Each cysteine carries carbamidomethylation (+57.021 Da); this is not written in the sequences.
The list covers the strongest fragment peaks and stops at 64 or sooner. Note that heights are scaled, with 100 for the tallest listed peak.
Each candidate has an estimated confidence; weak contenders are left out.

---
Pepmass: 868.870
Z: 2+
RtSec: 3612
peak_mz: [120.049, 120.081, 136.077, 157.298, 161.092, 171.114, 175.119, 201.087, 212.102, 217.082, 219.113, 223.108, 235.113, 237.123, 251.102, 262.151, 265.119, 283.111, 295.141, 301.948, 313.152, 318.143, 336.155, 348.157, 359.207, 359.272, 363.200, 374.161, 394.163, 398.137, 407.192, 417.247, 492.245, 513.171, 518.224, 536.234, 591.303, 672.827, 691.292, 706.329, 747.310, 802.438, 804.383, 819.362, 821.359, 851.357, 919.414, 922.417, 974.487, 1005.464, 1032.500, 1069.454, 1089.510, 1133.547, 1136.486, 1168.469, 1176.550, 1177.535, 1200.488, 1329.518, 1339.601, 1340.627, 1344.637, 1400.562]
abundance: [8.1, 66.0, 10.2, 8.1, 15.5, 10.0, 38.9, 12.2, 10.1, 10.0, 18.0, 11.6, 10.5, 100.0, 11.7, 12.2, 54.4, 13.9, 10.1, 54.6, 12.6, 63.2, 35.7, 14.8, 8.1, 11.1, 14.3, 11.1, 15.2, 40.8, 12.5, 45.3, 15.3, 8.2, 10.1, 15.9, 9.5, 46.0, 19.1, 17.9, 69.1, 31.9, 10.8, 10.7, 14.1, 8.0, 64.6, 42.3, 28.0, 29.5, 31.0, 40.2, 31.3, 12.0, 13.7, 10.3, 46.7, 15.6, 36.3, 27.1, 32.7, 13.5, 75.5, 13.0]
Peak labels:
175.119	y1
417.247	y3
802.438	y7
974.487	y9
1089.510	y10
1176.550	y11
1339.601	y12
251.102	b2
398.137	b3
223.108	a2
136.077	immonium Y
Best hit: SYM[Oxidation]YSDGDSQGILER
Assignment confidence: fairly confident
Cleavages seen: 8 of 14
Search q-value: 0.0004
Residues the ladder does not order: S1-Y2, G7-D8, S9-I12, L13-E14
Likely also present: TSFAEMM[Oxidation]TDDVETSR (2+, m/z 868.36): y2 262.151, b3 336.155, y3 363.200, b4 407.192, b5 536.234, y7 821.359, y10 1200.488, y12 1400.562

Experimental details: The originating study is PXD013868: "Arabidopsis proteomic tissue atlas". The analysed material came from Arabidopsis thaliana. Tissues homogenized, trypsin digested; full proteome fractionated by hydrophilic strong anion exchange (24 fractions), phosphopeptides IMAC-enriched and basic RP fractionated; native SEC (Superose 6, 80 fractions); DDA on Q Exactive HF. Protein digestion was performed with trypsin. Peptides were fragmented with HCD and the spectra were recorded on Q Exactive HF.